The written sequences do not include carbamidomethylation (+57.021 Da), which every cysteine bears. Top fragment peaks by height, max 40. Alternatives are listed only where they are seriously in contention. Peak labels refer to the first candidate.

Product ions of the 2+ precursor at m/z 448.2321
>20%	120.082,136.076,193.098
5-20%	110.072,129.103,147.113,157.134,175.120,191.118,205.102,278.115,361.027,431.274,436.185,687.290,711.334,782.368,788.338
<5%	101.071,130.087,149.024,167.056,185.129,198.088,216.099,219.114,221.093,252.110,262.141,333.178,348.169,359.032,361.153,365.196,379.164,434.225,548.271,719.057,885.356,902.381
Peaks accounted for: 147.11: y1, 262.14: y2, 333.18: y3, 434.23: y4, 548.27: y5, 711.33: y6, 782.37: y7, 185.13: b2, 129.10: y1-H2O, 130.09: y1-NH3, 157.13: a2, 361.15: YNT-H2O internal, 379.16: YNT internal, 136.08: imm Y
Peptide call: LAYNTADK
Posterior probability: 99%
Other candidates: none found
Formula: C39H62N10O14
Calculated mass: 894.4447 Da
Mass error: +5.5 ppm
Intensity explained: 33%
Bonds covered: 7 of 7
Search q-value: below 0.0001
Protein: RNA-binding protein KhpB (khpB, A0AAE6M8Q9)
Neutral mass: 894.450 Da
Residues whose order the peaks leave open: none
Likely also present: FAGYNTGGHCEK (3+, m/z 447.53): 219.11: b2, 436.19: y3, 687.29: y6, 788.34: y7, 902.38: y8

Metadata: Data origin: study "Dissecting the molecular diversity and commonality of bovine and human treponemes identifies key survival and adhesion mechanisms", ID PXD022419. The sample: material: cell pellet. Digestion was done with trypsin. The instrument in this experiment was Q Exactive.